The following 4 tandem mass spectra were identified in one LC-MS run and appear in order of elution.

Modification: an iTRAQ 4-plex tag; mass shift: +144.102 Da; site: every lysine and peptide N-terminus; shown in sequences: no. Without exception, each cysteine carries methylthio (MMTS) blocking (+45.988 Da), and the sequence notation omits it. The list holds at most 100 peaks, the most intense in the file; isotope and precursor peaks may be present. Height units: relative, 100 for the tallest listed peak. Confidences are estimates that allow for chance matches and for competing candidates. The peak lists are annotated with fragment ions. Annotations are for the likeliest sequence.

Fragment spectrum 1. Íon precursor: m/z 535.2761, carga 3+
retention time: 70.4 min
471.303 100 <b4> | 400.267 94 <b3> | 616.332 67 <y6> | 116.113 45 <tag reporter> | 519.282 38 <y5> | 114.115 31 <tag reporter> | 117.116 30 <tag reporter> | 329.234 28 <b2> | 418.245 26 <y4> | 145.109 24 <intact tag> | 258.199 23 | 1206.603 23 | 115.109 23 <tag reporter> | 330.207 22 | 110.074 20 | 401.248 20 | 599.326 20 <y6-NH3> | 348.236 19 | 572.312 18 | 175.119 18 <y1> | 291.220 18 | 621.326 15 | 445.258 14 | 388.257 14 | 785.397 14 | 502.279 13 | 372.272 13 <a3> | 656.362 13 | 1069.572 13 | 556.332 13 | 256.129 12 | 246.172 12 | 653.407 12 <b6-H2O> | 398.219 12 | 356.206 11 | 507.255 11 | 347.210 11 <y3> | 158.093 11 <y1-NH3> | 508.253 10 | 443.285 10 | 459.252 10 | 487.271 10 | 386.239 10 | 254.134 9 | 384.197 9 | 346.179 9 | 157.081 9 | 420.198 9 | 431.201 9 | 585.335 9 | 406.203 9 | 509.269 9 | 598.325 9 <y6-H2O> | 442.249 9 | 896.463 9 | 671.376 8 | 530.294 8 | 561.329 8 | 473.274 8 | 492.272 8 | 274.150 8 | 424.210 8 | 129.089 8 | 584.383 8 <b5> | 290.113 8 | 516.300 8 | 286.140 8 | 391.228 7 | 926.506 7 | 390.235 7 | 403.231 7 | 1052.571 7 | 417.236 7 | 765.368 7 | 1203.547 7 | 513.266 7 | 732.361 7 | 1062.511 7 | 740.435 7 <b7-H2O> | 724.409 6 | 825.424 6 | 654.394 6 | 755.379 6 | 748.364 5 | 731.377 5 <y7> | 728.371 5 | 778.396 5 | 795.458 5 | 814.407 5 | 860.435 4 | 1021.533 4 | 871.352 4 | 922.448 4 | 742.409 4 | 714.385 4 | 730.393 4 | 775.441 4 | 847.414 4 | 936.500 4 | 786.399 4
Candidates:
  LAAALSSDDPTATAR (prob. 99%)

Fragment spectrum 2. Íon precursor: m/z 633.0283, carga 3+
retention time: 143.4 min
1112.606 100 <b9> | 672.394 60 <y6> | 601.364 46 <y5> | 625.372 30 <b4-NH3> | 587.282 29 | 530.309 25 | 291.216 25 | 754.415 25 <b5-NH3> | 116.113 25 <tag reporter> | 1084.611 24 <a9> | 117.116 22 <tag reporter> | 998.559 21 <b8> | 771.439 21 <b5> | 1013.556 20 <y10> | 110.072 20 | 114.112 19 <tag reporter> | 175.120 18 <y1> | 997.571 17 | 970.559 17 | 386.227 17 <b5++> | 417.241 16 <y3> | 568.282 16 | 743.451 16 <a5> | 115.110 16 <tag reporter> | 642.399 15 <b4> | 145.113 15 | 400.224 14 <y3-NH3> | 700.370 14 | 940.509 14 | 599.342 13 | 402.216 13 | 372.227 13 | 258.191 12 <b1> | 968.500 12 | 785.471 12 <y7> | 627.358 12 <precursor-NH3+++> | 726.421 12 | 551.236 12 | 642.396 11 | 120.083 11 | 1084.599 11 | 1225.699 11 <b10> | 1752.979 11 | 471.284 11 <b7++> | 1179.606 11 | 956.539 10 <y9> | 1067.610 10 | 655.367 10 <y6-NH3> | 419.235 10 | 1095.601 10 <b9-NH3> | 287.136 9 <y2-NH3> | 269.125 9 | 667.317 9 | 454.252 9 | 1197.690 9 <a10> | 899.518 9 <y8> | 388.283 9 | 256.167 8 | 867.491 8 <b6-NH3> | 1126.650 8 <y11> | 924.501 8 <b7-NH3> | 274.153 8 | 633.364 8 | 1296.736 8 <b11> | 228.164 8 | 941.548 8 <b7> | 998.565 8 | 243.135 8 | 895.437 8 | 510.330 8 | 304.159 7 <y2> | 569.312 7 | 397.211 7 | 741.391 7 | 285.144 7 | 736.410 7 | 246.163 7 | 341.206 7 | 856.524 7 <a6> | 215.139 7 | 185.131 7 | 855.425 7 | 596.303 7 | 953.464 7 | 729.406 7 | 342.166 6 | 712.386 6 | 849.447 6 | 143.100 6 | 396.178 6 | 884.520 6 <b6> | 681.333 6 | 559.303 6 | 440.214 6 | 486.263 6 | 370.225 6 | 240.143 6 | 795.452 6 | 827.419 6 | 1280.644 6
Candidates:
  LLRDEIGGNLAALLER (prob. 99%)

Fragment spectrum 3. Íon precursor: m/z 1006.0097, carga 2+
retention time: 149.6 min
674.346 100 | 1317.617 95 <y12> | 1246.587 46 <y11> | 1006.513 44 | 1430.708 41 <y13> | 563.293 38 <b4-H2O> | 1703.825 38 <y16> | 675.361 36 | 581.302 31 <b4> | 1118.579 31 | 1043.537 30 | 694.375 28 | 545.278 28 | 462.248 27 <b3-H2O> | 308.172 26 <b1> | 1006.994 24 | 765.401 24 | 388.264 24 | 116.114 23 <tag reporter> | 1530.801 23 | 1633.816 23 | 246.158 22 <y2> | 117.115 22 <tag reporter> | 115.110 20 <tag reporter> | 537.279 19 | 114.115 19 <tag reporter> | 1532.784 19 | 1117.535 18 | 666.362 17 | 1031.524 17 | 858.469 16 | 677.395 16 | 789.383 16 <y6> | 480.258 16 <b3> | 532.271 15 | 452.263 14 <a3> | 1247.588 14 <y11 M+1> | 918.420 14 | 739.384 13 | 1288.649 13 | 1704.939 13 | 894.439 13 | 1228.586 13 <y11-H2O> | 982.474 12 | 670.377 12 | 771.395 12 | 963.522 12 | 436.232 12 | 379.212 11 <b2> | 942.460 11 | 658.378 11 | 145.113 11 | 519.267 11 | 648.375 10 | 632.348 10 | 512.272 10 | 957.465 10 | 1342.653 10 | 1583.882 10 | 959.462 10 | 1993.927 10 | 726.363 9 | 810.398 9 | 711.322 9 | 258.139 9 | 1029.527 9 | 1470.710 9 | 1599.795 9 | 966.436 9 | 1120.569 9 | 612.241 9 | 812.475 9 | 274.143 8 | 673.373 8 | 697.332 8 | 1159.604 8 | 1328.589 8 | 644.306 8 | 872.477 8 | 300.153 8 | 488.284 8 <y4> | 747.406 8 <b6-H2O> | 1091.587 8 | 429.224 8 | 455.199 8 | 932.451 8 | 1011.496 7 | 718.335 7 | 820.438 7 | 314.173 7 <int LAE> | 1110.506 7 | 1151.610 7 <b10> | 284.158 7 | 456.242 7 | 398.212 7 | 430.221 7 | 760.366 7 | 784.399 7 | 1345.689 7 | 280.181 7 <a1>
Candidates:
  YATTLAESLGADWLEAR (prob. 99%)

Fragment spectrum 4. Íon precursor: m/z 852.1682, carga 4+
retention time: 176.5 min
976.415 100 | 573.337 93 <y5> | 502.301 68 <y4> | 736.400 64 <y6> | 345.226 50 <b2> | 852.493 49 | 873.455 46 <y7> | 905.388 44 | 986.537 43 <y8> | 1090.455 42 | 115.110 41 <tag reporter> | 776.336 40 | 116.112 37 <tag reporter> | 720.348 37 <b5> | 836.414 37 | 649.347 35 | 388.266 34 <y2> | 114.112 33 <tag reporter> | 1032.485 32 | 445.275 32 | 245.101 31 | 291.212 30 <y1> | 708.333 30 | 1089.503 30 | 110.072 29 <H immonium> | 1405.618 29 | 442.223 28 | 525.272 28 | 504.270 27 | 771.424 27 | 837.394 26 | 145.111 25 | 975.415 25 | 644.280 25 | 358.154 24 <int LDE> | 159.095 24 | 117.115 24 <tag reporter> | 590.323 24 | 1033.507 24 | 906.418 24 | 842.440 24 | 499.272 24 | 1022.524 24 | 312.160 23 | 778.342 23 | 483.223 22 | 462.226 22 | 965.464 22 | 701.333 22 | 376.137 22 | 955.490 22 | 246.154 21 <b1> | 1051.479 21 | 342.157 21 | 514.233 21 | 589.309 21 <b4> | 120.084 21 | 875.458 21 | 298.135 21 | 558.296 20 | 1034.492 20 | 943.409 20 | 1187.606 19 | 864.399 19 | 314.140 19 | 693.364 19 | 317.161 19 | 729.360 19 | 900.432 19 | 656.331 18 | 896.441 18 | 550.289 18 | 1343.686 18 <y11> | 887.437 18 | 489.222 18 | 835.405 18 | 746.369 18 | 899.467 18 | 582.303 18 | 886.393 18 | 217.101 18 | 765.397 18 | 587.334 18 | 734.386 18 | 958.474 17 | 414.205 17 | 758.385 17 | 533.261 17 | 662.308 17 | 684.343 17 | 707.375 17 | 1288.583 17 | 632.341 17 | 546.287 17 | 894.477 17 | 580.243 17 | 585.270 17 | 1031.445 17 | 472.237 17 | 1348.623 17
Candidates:
  TVPM[Oxidation]MLTSPDQWDSEALDEILHYAGGPK (prob. 85%)
  TVPMM[Oxidation]LTSPDQWDSEALDEILHYAGGPK (prob. 5%)
These differ only in where the modification sits.

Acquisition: Sample from Acidithiobacillus ferrooxidans ATCC 53993. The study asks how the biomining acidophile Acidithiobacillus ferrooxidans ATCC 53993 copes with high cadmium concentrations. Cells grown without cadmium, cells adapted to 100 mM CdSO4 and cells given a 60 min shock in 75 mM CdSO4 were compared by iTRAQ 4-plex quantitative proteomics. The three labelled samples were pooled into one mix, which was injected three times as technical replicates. Sample conditions: strain: ATCC 53993; material: cells; itraq mix: control (114), adapted to 100 mM CdSO4 (115), 60 min shock in 75 mM CdSO4 (116). Protein digestion was performed with trypsin. Spectrometer: TripleTOF 5600.